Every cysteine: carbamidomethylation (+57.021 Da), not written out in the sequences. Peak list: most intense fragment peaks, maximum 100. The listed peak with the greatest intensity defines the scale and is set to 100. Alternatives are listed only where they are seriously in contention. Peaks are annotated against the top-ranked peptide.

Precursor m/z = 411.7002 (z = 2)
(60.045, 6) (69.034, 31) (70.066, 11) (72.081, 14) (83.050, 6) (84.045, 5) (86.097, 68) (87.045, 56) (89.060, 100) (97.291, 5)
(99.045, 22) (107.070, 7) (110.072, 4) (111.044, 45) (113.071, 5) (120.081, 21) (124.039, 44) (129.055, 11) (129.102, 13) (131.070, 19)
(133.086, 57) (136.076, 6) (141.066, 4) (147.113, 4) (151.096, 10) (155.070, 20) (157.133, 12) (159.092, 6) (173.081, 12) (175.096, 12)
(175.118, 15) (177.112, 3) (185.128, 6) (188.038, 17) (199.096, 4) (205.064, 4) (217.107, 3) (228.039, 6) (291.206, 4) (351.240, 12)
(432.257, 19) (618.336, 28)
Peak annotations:
175.12,y1 +R
432.26,y4 +GLS
618.34,y5 +W
205.06,b2 +GM[Oxidation]
141.07,b2-CH4SO
60.05,immonium S
86.10,immonium L/I
159.09,immonium W
Ranked matches:
1) GM[Oxidation]WGLSR, 95%
Modifications: oxidation on M2 | Calculated monoisotopic mass: 821.3854 Da | Matched intensity: 20% | Backbone bonds with an ion: 3 of 6 | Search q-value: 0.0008 | Organism: Caulobacter vibrioides | Measured neutral mass: 821.386 Da | Stretches of unproven order: G1-M2, G4-S6

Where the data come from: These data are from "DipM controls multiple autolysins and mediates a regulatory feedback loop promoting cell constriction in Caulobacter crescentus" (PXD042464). Organism(s): Caulobacter vibrioides. Conditions of this sample: strain: NA1000 derivative; material: cells; extract: anti-FLAG co-immunoprecipitation after formaldehyde crosslinking. Digestion was done with trypsin. Instrument: Q Exactive Plus, HCD.